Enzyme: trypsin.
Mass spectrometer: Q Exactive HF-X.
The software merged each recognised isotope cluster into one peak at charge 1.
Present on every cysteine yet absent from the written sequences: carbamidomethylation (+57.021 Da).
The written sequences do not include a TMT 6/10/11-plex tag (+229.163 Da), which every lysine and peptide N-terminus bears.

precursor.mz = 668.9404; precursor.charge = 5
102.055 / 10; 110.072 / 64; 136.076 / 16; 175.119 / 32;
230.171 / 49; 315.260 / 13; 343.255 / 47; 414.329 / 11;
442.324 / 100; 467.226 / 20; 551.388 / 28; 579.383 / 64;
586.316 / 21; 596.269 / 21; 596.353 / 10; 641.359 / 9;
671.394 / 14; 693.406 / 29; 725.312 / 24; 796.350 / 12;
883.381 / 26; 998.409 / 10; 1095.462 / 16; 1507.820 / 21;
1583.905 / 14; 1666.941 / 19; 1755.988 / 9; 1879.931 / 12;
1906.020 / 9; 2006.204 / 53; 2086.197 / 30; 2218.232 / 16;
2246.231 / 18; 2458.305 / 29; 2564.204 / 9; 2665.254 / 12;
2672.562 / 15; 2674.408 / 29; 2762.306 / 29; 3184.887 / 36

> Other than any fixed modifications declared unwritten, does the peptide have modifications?
No, none.

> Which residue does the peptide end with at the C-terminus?
That is arginine (R).

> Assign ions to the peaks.
102.055 is E immonium | 110.072 is H immonium | 136.076 is Y immonium | 175.119 is y1 | 230.171 is whole tag | 315.260 is a1 | 343.255 is b1 | 414.329 is a2 | 442.324 is b2 | 467.226 is y3 | 551.388 is a3 | 579.383 is b3 | 596.269 is y4 | 671.394 is int PTDK | 725.312 is y5 | 796.350 is y6 | 883.381 is y7 | 998.409 is y8 | 1095.462 is y9 | 2086.197 is b12 | 2218.232 is a13 | 2246.231 is b13 | 2458.305 is b15 | 2564.204 is y17 | 2665.254 is y18 | 2762.306 is y19

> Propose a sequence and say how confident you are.
LVHPTDKYSNKDCPDSAEEYER
Match probability: 0.99
Other contenders: none found

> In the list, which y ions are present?
y1, y3, y4, y5, y6, y7, y8, y9, y17, y18 and y19.

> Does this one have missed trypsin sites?
Missed cleavage count: 2; located after K7 and K11.